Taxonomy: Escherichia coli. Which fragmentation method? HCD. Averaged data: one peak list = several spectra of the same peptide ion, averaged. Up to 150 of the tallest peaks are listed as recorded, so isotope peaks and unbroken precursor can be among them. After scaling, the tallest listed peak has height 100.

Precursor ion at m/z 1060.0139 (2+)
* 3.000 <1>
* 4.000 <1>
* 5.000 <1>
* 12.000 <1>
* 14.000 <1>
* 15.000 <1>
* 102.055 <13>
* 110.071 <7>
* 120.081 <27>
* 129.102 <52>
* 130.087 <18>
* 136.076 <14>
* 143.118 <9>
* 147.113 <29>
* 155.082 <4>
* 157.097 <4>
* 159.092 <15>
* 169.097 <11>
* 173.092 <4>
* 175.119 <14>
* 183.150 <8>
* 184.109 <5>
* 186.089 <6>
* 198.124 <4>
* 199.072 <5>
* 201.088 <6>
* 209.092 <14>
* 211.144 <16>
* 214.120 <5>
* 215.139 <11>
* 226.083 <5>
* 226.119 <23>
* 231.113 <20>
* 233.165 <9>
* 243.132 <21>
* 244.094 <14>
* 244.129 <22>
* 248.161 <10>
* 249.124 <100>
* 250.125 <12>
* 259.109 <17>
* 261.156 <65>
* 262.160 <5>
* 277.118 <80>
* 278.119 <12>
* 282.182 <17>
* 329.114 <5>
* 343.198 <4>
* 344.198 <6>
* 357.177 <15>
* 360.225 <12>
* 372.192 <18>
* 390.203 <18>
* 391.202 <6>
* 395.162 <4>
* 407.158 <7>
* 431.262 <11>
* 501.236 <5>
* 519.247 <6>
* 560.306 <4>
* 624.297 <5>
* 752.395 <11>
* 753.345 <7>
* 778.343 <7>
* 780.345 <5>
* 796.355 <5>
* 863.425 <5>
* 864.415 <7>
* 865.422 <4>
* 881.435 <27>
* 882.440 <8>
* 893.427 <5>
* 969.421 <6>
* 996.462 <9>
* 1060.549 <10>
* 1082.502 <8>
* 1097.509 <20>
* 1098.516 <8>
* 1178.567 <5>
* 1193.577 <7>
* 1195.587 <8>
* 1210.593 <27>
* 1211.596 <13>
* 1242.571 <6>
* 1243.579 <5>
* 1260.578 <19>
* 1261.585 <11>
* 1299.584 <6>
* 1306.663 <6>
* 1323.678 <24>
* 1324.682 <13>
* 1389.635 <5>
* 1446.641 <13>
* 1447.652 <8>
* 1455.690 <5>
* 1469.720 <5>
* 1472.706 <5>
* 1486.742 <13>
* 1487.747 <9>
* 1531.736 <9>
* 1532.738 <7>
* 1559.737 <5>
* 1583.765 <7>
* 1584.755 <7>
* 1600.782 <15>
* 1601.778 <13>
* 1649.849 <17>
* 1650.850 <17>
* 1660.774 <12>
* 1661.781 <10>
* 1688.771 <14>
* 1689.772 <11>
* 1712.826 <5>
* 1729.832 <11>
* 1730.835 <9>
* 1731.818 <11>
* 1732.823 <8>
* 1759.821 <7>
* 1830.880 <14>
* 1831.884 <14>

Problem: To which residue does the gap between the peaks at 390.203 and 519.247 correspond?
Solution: The peaks are 129.044 apart, matching glutamate (E) with residue mass 129.043.

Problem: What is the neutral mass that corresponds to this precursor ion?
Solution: (m/z − 1.00728) × 2 = 2118.013 Da.

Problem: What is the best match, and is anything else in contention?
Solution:
#1 EFLENYLLTDEGLEAVNK plus a sodium ion in place of a proton (+21.982 Da), site not determined (near certain)

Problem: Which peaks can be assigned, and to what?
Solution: a(1) = 102.06, F immonium = 120.08, y(1)-H2O = 129.10, y(1)-NH3 = 130.09, Y immonium = 136.08, y(1) = 147.11, int(EA-CO) = 173.09, int(EA) = 201.09, int(VN) = 214.12, int(LT) = 215.14, int(EN-H2O) = 226.08, int(LE) = 243.13, int(EN) = 244.09, y(2)-NH3 = 244.13, a(2) = 249.12, a(2) isotope = 250.13, b(2)-H2O = 259.11, y(2) = 261.16, y(2) isotope = 262.16, b(2) = 277.12, int(NY) = 278.12, y(3)-NH3 = 343.20, int(LEN) = 357.18, y(3) = 360.23, b(3)-H2O = 372.19, b(3) = 390.20, int(NYL) = 391.20, int(ENY) = 407.16, y(4) = 431.26, b(4)-H2O = 501.24, b(4) = 519.25, y(5) = 560.31, b(6)-H2O = 778.34, b(6) = 796.36, y(8)-H2O = 863.43, y(8)-NH3 = 864.42, y(8)-NH3 isotope = 865.42, y(8) = 881.44, y(8) isotope = 882.44, y(9) = 996.46, y(10) = 1097.51, y(10) isotope = 1098.52, y(11)-NH3 = 1193.58, y(11) = 1210.59, y(11) isotope = 1211.60, y(12)-NH3 = 1306.66, y(12) = 1323.68, y(12) isotope = 1324.68, b(12) = 1446.64, b(12) isotope = 1447.65, y(13)-NH3 = 1469.72, y(13) = 1486.74, y(13) isotope = 1487.75, a(13) = 1531.74, a(13) isotope = 1532.74, b(13) = 1559.74, y(14)-NH3 = 1583.77, y(14)-NH3 isotope = 1584.76, y(14) = 1600.78, y(14) isotope = 1601.78, a(14) = 1660.77, a(14) isotope = 1661.78, b(14) = 1688.77, b(14) isotope = 1689.77, y(15) = 1729.83, y(15) isotope = 1730.84, a(15) = 1731.82, a(15) isotope = 1732.82, b(15) = 1759.82

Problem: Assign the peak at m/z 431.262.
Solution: The peak at m/z 431.262 is the ion y(4), which here means the last 4 residues (AVNK), charge 1+.

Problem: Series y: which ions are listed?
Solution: y1, y2, y3, y4, y5, y8, y9, y10, y11, y12, y13, y14 and y15.

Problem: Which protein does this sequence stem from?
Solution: Maltose/maltodextrin-binding periplasmic protein (malE, P0AEX9), residues 304 to 321.

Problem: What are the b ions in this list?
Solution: b2, b3, b4, b6, b12, b13, b14 and b15.